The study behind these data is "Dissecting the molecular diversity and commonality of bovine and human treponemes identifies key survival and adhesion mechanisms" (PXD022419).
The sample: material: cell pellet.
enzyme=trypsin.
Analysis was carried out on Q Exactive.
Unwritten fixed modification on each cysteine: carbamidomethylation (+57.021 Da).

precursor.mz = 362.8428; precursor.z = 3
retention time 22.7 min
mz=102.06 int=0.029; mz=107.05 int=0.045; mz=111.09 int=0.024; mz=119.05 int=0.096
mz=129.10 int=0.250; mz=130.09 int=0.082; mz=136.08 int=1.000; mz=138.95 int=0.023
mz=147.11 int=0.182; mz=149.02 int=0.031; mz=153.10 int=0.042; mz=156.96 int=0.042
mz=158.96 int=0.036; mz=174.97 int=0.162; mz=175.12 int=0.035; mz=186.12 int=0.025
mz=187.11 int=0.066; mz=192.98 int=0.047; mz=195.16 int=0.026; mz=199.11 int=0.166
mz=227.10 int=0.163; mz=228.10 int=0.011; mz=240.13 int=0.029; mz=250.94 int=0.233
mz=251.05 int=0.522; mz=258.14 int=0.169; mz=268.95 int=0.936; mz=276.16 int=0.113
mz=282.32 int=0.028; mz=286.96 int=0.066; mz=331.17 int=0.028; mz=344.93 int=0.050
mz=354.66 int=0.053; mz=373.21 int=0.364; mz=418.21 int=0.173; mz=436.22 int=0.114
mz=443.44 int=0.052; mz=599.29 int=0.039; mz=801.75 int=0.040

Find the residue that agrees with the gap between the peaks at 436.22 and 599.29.
Taking the difference yields 163.07, in agreement with tyrosine (Y), residue mass 163.06.

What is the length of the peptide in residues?
Peptide length = 9 residues.

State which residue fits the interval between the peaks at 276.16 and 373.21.
The peaks are 97.05 apart, matching proline (P) with residue mass 97.05.

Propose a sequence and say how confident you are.
KGYSYDPEK (0.99)

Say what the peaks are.
147.11 -> y1+ +K, 276.16 -> y2+ +E, 373.21 -> y3+ +P, 187.11 -> y3++, 186.12 -> b2+ +KG, 436.22 -> b4+ +YS, 599.29 -> b5+ +Y, 129.10 -> y1-H2O+, 130.09 -> y1-NH3+, 258.14 -> y2-H2O+, 331.17 -> b3-H2O+, 418.21 -> b4-H2O+, 199.11 -> int(PE-CO), 227.10 -> int(PE), 102.06 -> immonium E, 136.08 -> immonium Y

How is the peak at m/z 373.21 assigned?
What appears at m/z 373.21 is y3+, namely the last 3 residues (PEK), charge 1+.